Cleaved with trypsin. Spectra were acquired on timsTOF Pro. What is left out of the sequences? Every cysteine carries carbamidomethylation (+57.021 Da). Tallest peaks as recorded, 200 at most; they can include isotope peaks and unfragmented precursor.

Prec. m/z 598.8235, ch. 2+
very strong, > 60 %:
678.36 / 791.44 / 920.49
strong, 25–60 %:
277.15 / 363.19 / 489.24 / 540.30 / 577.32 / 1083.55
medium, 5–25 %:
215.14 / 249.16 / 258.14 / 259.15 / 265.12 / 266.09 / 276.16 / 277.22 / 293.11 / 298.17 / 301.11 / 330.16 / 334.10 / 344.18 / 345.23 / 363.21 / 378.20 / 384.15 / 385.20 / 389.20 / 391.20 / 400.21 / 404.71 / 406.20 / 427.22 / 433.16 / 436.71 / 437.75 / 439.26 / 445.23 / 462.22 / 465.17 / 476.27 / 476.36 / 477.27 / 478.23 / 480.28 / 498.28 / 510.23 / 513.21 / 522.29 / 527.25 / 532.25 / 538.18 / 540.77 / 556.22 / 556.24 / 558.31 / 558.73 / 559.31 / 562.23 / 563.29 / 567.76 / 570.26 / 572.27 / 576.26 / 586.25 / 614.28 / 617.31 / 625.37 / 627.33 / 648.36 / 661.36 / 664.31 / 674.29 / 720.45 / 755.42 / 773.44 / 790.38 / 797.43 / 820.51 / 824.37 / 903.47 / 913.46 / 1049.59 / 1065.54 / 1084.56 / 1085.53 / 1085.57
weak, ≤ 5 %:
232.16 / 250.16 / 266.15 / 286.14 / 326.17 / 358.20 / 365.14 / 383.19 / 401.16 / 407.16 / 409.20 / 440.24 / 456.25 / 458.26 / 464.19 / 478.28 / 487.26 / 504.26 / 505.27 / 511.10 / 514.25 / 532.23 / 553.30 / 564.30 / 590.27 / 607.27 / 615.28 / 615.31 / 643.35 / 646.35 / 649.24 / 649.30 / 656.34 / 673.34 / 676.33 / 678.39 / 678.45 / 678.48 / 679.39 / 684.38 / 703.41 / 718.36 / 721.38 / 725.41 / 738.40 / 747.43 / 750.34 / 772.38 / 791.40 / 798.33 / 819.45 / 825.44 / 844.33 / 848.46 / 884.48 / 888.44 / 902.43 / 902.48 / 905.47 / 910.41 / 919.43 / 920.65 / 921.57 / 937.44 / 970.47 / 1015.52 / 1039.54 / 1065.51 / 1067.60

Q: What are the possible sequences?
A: {"LYEITTLSEK": "99%"}

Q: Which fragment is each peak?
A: 249.16 a2 | 258.14 y2-H2O | 265.12 YE-CO internal | 276.16 y2 | 277.15 b2 | 293.11 YE internal | 330.16 LSE internal | 344.18 EIT internal | 363.19 y3 | 378.20 a3 | 406.20 b3 | 445.23 EITT internal | 458.26 y4-H2O | 476.27 y4 | 559.31 y5-H2O | 577.32 y5 | 678.36 y6 | 721.38 b6 | 773.44 y7-H2O | 791.44 y7 | 902.48 y8-H2O | 903.47 b8-H2O | 920.49 y8 | 1065.54 y9-H2O | 1083.55 y9 | 1084.56 y9 isotope | 1085.57 y9 2nd isotope

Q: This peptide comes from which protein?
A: Zona pellucida protein AX 2 (A0A8C2DRA0, Cyprinus carpio), residues 110 to 119 (shared; other genes: 6).

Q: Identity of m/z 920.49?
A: m/z 920.49 = y8; the last 8 residues (EITTLSEK), charge 1+.